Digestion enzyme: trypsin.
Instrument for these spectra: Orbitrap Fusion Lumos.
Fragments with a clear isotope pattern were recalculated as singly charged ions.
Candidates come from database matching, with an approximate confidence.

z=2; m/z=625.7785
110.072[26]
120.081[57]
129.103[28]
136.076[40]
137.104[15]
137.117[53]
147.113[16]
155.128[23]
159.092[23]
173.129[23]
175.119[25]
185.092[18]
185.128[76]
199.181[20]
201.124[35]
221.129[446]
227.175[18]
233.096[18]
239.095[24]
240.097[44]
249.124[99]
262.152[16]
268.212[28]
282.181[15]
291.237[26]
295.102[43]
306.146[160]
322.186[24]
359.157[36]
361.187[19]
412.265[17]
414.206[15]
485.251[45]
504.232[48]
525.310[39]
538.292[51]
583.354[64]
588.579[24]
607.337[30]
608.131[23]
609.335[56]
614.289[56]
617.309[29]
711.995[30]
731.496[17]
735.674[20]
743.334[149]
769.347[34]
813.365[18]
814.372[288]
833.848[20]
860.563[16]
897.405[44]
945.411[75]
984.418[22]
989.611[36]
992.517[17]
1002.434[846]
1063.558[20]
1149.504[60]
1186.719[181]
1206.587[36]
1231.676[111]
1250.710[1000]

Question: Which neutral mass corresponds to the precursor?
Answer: 1249.542 Da, found by subtracting 1.00728 from the m/z and multiplying the difference by 2.

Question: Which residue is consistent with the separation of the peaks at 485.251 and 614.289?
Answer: With a residue mass of 129.043, glutamate (E) matches the gap of 129.038.

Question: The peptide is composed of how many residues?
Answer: The peptide has 10 residues.

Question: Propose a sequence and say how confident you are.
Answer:
1. TFGMAEEYHR[Label:13C(6)15N(4)] (0.99)

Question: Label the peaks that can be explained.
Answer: 1002.434 y8 | 221.129 a2 | 814.372 y6 | 306.146 b3 | 743.334 y5 | 249.124 b2 | 185.128 y1 | 945.411 y7 | 1149.504 y9 | 120.081 immonium F | 614.289 y4 | 485.251 y3 | 136.076 immonium Y | 110.072 immonium H | 322.186 y2 | 984.418 y8-H2O

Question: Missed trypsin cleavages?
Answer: Missed cleavages: none.

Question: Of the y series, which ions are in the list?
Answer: y1, y2, y3, y4, y5, y6, y7, y8 and y9.